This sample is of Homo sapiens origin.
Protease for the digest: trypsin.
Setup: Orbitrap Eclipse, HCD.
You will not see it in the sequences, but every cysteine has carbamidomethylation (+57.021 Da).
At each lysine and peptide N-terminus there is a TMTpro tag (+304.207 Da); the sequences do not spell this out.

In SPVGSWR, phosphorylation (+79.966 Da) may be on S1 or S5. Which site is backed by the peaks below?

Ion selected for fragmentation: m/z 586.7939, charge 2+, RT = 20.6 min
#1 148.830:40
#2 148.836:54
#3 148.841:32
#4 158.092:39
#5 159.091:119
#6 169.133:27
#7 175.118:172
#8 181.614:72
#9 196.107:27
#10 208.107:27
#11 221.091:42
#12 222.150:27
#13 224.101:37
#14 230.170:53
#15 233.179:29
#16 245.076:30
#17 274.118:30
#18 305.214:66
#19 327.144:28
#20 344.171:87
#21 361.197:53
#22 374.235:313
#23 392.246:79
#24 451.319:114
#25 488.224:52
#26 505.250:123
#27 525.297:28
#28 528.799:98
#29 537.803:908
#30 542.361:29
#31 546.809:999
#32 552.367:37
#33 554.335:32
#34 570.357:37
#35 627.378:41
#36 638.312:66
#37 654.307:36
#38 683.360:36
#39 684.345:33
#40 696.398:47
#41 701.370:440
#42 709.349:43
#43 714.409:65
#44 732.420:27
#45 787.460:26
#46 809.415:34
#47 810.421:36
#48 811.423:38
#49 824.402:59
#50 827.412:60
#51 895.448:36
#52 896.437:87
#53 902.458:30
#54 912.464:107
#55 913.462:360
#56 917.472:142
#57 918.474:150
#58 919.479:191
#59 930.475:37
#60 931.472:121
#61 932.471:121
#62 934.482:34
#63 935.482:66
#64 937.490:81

Modified at S1: S[Phospho]PVGSWR. Judged by y4 at 505.250 and y6 at 701.370, the fit is to S1 and not to S5.

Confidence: 99%
Assignments:
y1-NH3: 158.092
W immonium: 159.091
y1: 175.118
whole tag: 305.214
y2-NH3: 344.171
y2: 361.197
y4-NH3: 488.224
y4: 505.250
precursor-H3PO4^2+: 537.803
b3-H3PO4: 570.357
b4-H3PO4: 627.378
y6-H2O: 683.360
y6-NH3: 684.345
y6: 701.370
b5-H3PO4: 714.409